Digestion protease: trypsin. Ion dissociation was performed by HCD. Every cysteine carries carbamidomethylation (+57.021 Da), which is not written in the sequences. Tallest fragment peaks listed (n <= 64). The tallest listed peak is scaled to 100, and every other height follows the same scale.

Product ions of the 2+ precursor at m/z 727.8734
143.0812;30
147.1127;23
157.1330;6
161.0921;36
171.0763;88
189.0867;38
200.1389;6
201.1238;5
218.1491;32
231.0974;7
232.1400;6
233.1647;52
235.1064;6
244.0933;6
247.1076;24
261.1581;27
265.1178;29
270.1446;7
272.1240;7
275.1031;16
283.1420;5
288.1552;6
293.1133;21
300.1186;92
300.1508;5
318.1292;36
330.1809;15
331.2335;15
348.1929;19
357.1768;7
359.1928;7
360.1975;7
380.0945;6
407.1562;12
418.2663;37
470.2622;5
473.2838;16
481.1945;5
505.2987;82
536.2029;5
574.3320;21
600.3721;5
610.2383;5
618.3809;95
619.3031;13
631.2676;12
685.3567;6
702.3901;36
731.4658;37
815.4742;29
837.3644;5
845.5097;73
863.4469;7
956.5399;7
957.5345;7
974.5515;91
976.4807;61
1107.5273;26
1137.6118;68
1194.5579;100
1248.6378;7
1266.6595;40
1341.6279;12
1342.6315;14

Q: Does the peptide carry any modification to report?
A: No, none to report.

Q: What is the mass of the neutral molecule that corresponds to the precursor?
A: It is 1453.732 Da, since (m/z − 1.00728) × 2 gives that value.

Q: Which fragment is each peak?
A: {"147.1127": "y1 +K", "218.1491": "y2 +A", "331.2335": "y3 +L", "418.2663": "y4 +S", "505.2987": "y5 +S", "618.3809": "y6 +L", "731.4658": "y7 +I", "845.5097": "y8 +N", "974.5515": "y9 +E", "1137.6118": "y10 +Y", "1266.6595": "y11 +E", "189.0867": "b2 +ST", "318.1292": "b3 +E", "481.1945": "b4 +Y", "610.2383": "b5 +E", "837.3644": "b7 +NI", "200.1389": "y2-H2O", "201.1238": "y2-NH3", "600.3721": "y6-H2O", "956.5399": "y9-H2O", "1248.6378": "y11-H2O", "171.0763": "b2-H2O", "300.1186": "b3-H2O", "161.0921": "a2", "231.0974": "int TE", "244.0933": "int EN", "265.1178": "int EY-CO", "270.1446": "int LSS-H2O", "275.1031": "int EY-H2O", "288.1552": "int LSS", "293.1133": "int EY", "357.1768": "int ENI", "359.1928": "int SSLA", "407.1562": "int YEN", "470.2622": "int ENIL"}

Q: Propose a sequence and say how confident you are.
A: STEYENILSSLAK
Estimated confidence: almost certain, 99%